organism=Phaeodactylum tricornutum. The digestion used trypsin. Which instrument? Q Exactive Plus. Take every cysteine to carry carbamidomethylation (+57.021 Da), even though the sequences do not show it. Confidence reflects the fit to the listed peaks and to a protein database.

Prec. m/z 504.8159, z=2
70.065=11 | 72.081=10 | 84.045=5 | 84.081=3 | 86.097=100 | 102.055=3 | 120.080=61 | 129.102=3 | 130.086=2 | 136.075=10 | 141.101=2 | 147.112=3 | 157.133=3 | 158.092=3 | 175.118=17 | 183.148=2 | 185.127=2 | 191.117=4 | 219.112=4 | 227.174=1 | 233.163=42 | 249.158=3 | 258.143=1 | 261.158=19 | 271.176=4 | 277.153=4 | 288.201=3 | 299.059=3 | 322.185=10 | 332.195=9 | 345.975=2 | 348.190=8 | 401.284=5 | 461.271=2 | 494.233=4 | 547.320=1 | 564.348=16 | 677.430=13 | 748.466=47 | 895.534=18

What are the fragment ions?
86.097 is imm(L/I) | 120.080 is imm(F) | 136.075 is imm(Y) | 157.133 is internal AL-CO | 158.092 is y1-NH3 | 175.118 is y1 | 185.127 is internal AL | 191.117 is internal FA-CO | 219.112 is internal FA | 227.174 is internal IL | 233.163 is a2 | 249.158 is internal LY-CO | 261.158 is b2 | 271.176 is y2-NH3 | 277.153 is internal LY | 288.201 is y2 | 332.195 is b3 | 348.190 is internal ALY | 401.284 is y3 | 461.271 is internal ALYI | 547.320 is y4-NH3 | 564.348 is y4 | 677.430 is y5 | 748.466 is y6 | 895.534 is y7

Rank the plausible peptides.
IFALYILR 99%